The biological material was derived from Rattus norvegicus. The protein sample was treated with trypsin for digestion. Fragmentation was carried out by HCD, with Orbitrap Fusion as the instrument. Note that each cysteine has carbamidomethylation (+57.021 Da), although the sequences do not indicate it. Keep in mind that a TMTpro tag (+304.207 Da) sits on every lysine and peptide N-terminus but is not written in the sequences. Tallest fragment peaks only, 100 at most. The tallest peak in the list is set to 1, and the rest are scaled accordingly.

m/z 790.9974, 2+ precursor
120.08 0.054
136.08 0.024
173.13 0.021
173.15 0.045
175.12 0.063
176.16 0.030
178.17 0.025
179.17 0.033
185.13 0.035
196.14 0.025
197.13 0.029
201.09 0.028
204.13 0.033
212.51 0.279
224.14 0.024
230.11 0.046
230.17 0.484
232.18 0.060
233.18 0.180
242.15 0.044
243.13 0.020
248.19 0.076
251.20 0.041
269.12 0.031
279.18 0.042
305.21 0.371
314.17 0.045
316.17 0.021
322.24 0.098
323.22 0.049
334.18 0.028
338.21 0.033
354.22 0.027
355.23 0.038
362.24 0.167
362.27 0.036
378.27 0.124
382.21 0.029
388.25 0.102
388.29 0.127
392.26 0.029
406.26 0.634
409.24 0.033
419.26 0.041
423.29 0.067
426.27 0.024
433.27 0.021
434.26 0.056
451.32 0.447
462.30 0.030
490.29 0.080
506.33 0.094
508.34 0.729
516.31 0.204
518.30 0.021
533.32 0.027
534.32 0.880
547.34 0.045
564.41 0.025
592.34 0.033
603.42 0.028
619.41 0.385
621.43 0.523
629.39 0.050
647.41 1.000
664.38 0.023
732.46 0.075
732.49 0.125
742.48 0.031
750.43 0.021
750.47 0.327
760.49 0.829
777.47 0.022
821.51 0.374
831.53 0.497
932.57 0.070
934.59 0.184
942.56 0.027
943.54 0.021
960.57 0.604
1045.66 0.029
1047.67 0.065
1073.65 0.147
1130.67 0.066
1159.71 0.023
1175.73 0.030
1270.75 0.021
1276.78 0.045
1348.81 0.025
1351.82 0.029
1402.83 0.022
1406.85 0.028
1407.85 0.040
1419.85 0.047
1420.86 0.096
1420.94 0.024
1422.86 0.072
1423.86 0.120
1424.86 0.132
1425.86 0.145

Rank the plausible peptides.
TQLLAELGK
Match confidence: 0.99

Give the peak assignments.
internal-LA at 185.13 | internal-AE at 201.09 | internal-QL at 242.15 | internal-EL at 243.13 | intact tag at 305.21 | internal-LAE at 314.17 | internal-QLL at 355.23 | a1+ at 378.27 | b1+ at 406.26 | internal-QLLA at 426.27 | y1+ at 451.32 | a2+ at 506.33 | y2+ at 508.34 | b2-H2O+ at 516.31 | b2+ at 534.32 | y3-H2O+ at 603.42 | a3+ at 619.41 | y3+ at 621.43 | b3-H2O+ at 629.39 | b3+ at 647.41 | y4-H2O+ at 732.46 | a4+ at 732.49 | b4-H2O+ at 742.48 | y4+ at 750.47 | b4+ at 760.49 | y5+ at 821.51 | b5+ at 831.53 | a6+ at 932.57 | y6+ at 934.59 | b6-H2O+ at 942.56 | b6-NH3+ at 943.54 | b6+ at 960.57 | a7+ at 1045.66 | y7+ at 1047.67 | b7+ at 1073.65 | b8+ at 1130.67 | y8+ at 1175.73

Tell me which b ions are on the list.
b1, b2, b3, b4, b5, b6, b7 and b8.

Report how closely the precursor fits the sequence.
Calculation gives m/z 790.9970, hence an error of +0.5 ppm.

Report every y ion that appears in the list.
y1, y2, y3, y4, y5, y6, y7 and y8.